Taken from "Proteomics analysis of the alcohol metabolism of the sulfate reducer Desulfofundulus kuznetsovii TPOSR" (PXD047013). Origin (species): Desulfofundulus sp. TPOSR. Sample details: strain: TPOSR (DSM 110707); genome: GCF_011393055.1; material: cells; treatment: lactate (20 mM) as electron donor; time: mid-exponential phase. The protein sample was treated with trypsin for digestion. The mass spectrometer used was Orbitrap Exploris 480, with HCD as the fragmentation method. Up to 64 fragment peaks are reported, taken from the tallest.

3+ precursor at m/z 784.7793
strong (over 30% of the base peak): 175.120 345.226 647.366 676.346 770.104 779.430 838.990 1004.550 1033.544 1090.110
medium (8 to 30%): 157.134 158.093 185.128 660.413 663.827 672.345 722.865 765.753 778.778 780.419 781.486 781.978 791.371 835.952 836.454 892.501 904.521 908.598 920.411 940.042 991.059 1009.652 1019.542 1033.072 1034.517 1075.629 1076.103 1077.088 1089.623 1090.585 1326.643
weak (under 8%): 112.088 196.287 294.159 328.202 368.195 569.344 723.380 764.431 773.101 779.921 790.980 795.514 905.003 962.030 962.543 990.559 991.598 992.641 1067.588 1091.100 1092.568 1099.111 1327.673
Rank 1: ALIDRLLLTPGRIEDMAEGLR
Match probability: 0.99
Mods: none | Formula: C102H178N30O31S | Theoretical neutral mass: 2351.2995 Da | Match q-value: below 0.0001 | Source protein: Gamma-glutamyl phosphate reductase (proA, A0A1M6FHS5) | Protein positions: 68-88 | Measured neutral mass: 2351.316 Da | Stretches of unproven order: A1-L2, I3-R5, P10-R12
Identified fragments:
b15^2 838.990
y6 676.346
b18^2 1004.550
y3 345.226
y1 175.120
y19-NH3^2 1076.103
prec-H2O^3 778.778
b19^2 1033.072
b20^2 1089.623
b12^2 660.413
y15^2+i 836.454
y7 791.371
y16^2 892.501
b9 1009.652
y18-NH3^2 1019.542
b17^2 940.042
y12^2 672.345
y13^2 722.865
y15^2 835.952
y12-NH3^2 663.827
b14^2 781.486
a2 157.134
b2 185.128
b8 908.598
y8 920.411
y12-NH3 1326.643
y1-NH3 158.093
b16^2 904.521
b5 569.344
b7 795.514
y3-NH3 328.202
R-NH3 immonium 112.088
y17-NH3^2 962.030